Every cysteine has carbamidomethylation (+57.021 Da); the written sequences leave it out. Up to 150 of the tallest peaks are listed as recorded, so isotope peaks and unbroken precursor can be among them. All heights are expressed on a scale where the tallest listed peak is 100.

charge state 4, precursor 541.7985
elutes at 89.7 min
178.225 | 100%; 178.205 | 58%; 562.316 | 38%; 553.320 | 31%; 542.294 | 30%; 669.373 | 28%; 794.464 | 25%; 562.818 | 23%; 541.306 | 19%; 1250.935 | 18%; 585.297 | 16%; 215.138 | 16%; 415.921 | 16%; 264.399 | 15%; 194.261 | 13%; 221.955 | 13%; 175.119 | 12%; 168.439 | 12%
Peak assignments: {"175.12": "y1 +R", "553.32": "y4 +HQI", "794.46": "y6 +LQ", "562.32": "y9(2+) +TDI", "669.37": "y11(2+) +TL", "585.30": "b4", "562.82": "y9(2+) M+1"}
Peptide call: NK[+114.0429]LDLETLTDILQHQIR
Probability: 0.90
Chemical formula: C93H158N28O31 | Calculated mass: 2163.1648 Da | Intensity explained: 36% | Cleavages seen: 6 of 16 | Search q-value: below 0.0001 | Protein: Arylamine N-acetyltransferase 1 (NAT1, P18440) | Protein's organism: Homo sapiens | Residues the ladder does not order: N1-D4, L5-E6, T7-L8, T9-I11, L12-Q13, H14-I16

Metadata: Organism of origin: Homo sapiens. Recorded for this sample: strain: HEK293T; material: cells; genotype: mysterin wild type overexpression; extract: K-ε-GG ubiquitin remnant peptide enrichment. Digestion was done with trypsin. The measurements used Orbitrap Fusion Lumos as the mass spectrometer and HCD for fragmentation.